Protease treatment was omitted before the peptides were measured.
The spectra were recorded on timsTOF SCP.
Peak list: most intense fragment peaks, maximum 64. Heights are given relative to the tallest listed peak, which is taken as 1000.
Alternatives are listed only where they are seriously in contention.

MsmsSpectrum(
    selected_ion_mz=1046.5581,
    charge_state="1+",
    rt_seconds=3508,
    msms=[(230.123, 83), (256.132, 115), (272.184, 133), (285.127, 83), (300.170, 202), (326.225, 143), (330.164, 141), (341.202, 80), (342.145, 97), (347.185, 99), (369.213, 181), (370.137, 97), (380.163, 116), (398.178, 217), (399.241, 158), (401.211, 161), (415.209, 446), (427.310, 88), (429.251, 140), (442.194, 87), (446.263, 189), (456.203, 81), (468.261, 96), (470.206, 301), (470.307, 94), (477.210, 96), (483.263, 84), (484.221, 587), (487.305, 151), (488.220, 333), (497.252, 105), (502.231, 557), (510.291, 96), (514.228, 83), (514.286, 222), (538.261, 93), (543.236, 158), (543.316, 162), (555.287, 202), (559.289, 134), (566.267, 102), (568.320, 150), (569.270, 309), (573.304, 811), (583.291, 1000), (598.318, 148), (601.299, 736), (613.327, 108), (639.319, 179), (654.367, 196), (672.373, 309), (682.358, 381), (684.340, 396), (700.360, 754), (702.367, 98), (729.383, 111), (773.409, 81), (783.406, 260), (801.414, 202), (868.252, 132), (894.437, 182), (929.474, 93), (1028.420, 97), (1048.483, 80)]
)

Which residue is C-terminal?
Valine, written V.

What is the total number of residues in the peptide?
The peptide is 9 residues long.

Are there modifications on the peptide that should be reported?
No modification to report.

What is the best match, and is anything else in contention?
WLDSVVTQV - 99%

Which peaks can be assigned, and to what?
300.170: b2; 347.185: y3; 446.263: y4; 484.221: b4-H2O; 502.231: b4; 573.304: a5; 583.291: b5-H2O; 601.299: b5; 672.373: a6; 682.358: b6-H2O; 700.360: b6; 729.383: y7-H2O; 783.406: b7-H2O; 801.414: b7; 929.474: b8

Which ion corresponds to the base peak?
At m/z 583.291 the ion is b5-H2O, which denotes the first 5 residues (WLDSV), charge 1+ after loss of water.

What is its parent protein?
DNA-binding protein RFX2 (RFX2, P48378), residues 587 to 595.